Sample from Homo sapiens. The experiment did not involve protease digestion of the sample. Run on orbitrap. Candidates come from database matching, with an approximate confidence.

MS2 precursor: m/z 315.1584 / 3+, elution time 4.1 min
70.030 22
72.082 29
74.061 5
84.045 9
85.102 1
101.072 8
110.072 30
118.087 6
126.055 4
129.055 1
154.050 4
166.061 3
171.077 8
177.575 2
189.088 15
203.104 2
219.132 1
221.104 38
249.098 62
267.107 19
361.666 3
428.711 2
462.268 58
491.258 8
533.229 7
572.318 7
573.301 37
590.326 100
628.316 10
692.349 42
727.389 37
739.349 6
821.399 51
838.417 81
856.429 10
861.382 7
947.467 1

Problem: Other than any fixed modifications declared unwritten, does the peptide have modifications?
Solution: None.

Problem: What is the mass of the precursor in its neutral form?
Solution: M = (m/z − 1.00728) × 3 = 942.453 Da.

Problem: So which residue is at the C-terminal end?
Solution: Valine, symbol V.

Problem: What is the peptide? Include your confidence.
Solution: SEHQSRTV (secure, 99%)

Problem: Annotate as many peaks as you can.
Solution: 72.082 V immonium; 74.061 T immonium; 84.045 E-H2O immonium; 101.072 Q immonium; 110.072 H immonium; 118.087 y1; 177.575 b3(2+); 189.088 a2; 219.132 y2; 249.098 internal EH-H2O; 267.107 internal EH; 428.711 y7(2+); 462.268 y4; 572.318 y5-H2O; 573.301 y5-NH3; 590.326 y5; 727.389 y6; 838.417 y7-H2O; 856.429 y7

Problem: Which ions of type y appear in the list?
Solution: y1, y2, y4, y5, y6 and y7.

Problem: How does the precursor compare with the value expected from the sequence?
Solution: The m/z calculates to 315.1579, so the error is +1.5 ppm.

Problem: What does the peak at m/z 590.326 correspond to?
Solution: The peak at m/z 590.326 is assigned to y5, which represents the last 5 residues (QSRTV), charge 1+.